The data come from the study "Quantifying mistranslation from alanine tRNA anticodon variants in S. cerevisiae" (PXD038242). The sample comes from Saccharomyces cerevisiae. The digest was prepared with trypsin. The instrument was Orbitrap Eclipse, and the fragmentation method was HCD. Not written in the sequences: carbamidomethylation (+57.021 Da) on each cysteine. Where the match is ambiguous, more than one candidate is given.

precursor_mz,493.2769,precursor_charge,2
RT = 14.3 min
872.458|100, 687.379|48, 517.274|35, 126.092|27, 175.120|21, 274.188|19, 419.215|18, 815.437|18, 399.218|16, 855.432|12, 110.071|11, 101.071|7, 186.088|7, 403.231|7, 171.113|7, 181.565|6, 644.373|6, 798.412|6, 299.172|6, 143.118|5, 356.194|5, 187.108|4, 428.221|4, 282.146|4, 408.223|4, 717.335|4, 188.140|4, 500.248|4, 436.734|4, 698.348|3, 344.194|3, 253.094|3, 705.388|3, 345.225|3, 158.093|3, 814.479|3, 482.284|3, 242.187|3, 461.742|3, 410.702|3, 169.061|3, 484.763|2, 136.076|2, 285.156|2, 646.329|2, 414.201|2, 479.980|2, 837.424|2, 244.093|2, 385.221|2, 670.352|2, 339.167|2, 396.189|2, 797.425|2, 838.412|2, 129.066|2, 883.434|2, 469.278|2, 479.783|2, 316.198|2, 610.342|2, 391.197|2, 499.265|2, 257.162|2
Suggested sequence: IGQK[+42.0106]NEVR, secure, 99%
Precursor mass error: +4.1 ppm
Fragment assignments:
101.07  immonium Q
126.09  immonium K(ac)-NH3
143.12  a2
158.09  y1-NH3
171.11  b2
175.12  y1
186.09  internal GQ
244.09  internal NE
257.16  y2-NH3
274.19  y2
282.15  b3-NH3
285.16  internal K[+42.0106]N
299.17  b3
344.19  y5 2+
356.19  internal GQK[+42.0106]
385.22  y3-H2O
396.19  internal K[+42.0106]NE-H2O
399.22  y6-H2O 2+
403.23  y3
408.22  y6 2+
414.20  internal K[+42.0106]NE
428.22  y7-NH3 2+
436.73  y7 2+
469.28  b4
484.76  p-NH3 2+
499.27  y4-H2O
500.25  y4-NH3
517.27  y4
670.35  y5-NH3
687.38  y5
797.43  y6-H2O
798.41  y6-NH3
815.44  y6
855.43  y7-NH3
872.46  y7